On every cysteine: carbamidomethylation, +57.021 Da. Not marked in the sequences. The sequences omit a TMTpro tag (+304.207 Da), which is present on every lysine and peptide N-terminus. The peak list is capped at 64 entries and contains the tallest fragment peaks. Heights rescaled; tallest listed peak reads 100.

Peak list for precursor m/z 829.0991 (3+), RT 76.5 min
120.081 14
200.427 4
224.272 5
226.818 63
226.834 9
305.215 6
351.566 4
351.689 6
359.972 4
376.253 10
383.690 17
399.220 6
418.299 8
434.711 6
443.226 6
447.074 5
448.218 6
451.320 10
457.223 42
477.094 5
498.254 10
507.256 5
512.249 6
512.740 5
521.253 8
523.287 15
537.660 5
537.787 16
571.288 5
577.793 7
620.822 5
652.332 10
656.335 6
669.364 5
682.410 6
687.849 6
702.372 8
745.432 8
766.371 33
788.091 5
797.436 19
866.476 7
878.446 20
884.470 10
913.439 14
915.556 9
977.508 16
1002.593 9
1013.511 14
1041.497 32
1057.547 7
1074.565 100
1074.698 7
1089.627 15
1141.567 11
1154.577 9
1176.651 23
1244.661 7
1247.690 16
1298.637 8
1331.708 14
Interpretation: AM(+15.99)ENFQISGIPVGANQSFVR, very strong, 99%
Elemental formula: C103[13C]7H174N28[15N]2O33S | Error: -0.0 ppm | Matched intensity: 44% | Taxon: Bdellovibrio bacteriovorus | Stretches of unproven order: G13-R20
Identified fragments: y8 (878.446); y9 +V (977.508); y10 +P (1074.565); y10++ (537.787); y12 +GI (1244.661); y13 +S (1331.708); b1 +A (376.253); b2 +M(+15.99) (523.287); b3 +E (652.332); b4 +N (766.371); b5 +F (913.439); b6 +Q (1041.497); b7 +I (1154.577); b9 +SG (1298.637); y10-NH3 (1057.547); b4-CH4SO (702.372); immonium F (120.081); intact tag (305.215)
Likely co-fragmented peptide: ITYDSEQVASSSSGALITVVR (3+), giving b3 (682.410); b4 (797.436); b5 (884.470); y9 (915.556); y10 (1002.593); b6 (1013.511); y11 (1089.627); b7 (1141.567); y12 (1176.651); y13 (1247.690)

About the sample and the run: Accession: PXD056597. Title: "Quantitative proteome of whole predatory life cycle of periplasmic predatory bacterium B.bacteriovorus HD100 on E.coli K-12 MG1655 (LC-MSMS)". This one is from Bdellovibrio bacteriovorus HD100. Conditions of this sample: strain: HD100 and K-12 MG1655; material: cell pellet; genotype: wild type; medium: Ca/HEPES buffer. The proteins underwent trypsin digestion. Acquisition was done on Orbitrap Fusion Lumos.